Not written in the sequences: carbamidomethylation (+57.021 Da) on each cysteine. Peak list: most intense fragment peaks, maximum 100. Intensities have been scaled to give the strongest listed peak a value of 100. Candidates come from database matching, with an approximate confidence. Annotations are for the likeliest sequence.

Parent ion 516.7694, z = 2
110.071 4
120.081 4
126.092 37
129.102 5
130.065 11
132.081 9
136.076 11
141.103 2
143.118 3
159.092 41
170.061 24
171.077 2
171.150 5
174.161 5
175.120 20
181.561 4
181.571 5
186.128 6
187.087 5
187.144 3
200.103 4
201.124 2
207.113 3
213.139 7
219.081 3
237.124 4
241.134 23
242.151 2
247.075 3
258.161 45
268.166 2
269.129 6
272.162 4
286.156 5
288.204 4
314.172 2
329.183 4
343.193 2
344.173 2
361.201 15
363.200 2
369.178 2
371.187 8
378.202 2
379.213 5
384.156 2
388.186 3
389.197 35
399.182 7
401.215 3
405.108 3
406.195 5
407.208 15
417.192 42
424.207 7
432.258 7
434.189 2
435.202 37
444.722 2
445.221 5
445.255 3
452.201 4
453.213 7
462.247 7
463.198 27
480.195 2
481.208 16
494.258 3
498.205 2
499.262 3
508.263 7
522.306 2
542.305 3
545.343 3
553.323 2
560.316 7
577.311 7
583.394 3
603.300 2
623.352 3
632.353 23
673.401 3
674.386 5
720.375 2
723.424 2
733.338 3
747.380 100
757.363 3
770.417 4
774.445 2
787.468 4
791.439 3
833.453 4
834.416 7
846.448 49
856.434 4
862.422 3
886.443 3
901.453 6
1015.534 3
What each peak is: 175.120 is y1, 361.201 is y2, 462.247 is y3, 632.353 is y4, 747.380 is y5, 846.448 is y6, 286.156 is b2, 344.173 is y2-NH3, 445.221 is y3-NH3, 258.161 is a2, 126.092 is immonium K(ac)-NH3, 143.118 is immonium K(ac), 159.092 is immonium W
Possible sequences:
* WVDK[Acetyl]TWR (0.99)
Modified residues: acetylation on K4
Calculated monoisotopic mass: 1031.5189 Da
Precursor error: +5.2 ppm
Protein: Peroxisomal membrane protein PEX30 (PEX30, Q06169)
Residues: 342-348
Neutral mass: 1031.524 Da

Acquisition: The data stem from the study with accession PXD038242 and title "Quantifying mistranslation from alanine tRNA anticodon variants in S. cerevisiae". Material from Saccharomyces cerevisiae was analysed. Protease for the digest: trypsin. The instrument was Orbitrap Eclipse, and the fragmentation method was HCD.